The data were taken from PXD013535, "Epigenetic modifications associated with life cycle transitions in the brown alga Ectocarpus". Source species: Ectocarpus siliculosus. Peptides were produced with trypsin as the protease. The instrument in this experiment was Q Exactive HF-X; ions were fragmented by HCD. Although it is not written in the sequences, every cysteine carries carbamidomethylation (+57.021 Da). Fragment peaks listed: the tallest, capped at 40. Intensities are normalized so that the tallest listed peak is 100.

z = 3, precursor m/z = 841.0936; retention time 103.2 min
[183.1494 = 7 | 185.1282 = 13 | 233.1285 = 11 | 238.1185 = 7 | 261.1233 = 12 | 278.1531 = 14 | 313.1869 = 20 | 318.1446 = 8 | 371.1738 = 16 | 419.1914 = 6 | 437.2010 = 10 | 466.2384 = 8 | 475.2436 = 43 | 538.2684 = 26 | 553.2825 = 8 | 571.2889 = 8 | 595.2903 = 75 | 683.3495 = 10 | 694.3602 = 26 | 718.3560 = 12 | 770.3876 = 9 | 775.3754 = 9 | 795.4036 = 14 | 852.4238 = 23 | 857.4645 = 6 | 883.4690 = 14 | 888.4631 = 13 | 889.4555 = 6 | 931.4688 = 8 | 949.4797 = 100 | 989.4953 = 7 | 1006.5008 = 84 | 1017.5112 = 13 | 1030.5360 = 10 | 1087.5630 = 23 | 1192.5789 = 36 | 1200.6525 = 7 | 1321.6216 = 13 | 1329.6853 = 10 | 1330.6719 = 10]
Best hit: LAQPLCSLFGLEWGPGTVGPYMK
How sure: secure, 99%
Elemental formula: C117H177N27O31S2 | Theoretical neutral mass: 2520.2545 Da | Share of listed intensity explained: 85% | Cleavages seen: 17 of 22 | Precursor neutral mass: 2520.259 Da | Stretches of unproven order: L1-A2, P4-C6, P20-Y21, M22-K23
Fragment annotation: 185.1282 [b(2)+] | 261.1233 [y(2)-NH3+] | 278.1531 [y(2)+] | 313.1869 [b(3)+] | 318.1446 [int GPY] | 371.1738 [int PLC] | 466.2384 [y(9)-H2O++] | 475.2436 [y(9)++] | 538.2684 [y(4)+] | 571.2889 [int PLCSL] | 595.2903 [y(5)+] | 683.3495 [b(6)+] | 694.3602 [y(6)+] | 718.3560 [int PLCSLF] | 770.3876 [b(7)+] | 795.4036 [y(7)+] | 852.4238 [y(8)+] | 883.4690 [b(8)+] | 931.4688 [y(9)-H2O+] | 949.4797 [y(9)+] | 1006.5008 [y(10)+] | 1030.5360 [b(9)+] | 1087.5630 [b(10)+] | 1192.5789 [y(11)+] | 1200.6525 [b(11)+] | 1321.6216 [y(12)+] | 1329.6853 [b(12)+]